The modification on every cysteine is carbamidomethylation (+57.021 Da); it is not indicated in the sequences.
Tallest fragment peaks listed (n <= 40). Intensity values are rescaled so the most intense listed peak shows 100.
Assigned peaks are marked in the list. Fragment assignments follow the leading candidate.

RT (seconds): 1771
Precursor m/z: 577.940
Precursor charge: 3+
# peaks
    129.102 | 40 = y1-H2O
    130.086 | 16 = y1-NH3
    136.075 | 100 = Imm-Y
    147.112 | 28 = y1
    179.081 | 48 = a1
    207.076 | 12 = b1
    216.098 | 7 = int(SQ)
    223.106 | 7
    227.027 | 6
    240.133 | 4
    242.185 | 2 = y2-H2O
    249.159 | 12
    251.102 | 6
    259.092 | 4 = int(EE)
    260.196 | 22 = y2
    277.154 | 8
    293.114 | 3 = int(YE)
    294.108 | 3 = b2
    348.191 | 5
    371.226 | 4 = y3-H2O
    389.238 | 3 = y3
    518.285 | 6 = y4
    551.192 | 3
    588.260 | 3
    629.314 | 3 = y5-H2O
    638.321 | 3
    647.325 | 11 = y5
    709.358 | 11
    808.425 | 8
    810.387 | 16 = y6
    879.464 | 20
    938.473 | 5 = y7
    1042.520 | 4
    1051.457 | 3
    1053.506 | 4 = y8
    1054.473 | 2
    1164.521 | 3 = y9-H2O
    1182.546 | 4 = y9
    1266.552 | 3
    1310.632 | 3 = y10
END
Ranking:
  (carb)-YSQKEDKYEEEIK (0.85)
  something else (0.15)
Modified residues: carbamylation on the N-terminus
Formula: C75H114N18O29
Backbone bonds with an ion: 12 of 12
From protein: Tropomyosin alpha-3 chain (TPM3, P06753)
Residues: 215-227
Residues the ladder does not order: none

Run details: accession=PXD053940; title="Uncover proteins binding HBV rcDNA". The sample originates from Homo sapiens. Sample conditions: strain: HepG2-NTCP-K7; material: cell extract; time: 5 min; extract: streptavidin bead pull-down, urea elution. Protease used: trypsin. MS instrument: Orbitrap Exploris 480 | fragmentation: HCD.